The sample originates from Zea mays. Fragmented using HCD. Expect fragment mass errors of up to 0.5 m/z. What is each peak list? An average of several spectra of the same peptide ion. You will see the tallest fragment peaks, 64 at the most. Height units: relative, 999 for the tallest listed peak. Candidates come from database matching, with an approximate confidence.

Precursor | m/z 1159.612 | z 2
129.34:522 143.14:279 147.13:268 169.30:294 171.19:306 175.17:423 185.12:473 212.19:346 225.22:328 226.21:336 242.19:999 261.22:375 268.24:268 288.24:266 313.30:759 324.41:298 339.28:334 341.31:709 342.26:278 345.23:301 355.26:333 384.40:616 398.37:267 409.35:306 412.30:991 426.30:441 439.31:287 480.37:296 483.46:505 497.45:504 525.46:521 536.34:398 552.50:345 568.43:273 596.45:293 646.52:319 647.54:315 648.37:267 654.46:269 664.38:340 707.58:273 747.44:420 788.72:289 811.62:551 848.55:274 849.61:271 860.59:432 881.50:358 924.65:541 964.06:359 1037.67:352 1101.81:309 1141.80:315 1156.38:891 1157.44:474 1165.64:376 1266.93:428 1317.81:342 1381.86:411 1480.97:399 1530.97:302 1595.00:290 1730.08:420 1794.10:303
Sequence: GLAVAIAQNVDTGAILM[+15.9949]QGFANK [99%]
Matched intensity: 41%; Bonds covered: 18 of 22; Residues whose order the peaks leave open: G1-L2, G13-A14, G19-A21
Peak labels: 242.19 (b3+), 412.30 (b5+), 341.31 (b4+), 811.62 (y7+), 924.65 (y8+), 129.34 (y1-H2O+), 525.46 (b6+), 1266.93 (y12+), 1381.86 (y13+), 1480.97 (y14+), 536.34 (y5+), 1165.64 (y11+), 261.22 (y2+), 1037.67 (y9+), 664.38 (y6+), 646.52 (y6-H2O+), 171.19 (b2+), 1794.10 (y17+), 596.45 (b7+), 1595.00 (y15+), 143.14 (a2+), 707.58 (b8-NH3+), 568.43 (a7+), 147.13 (y1+)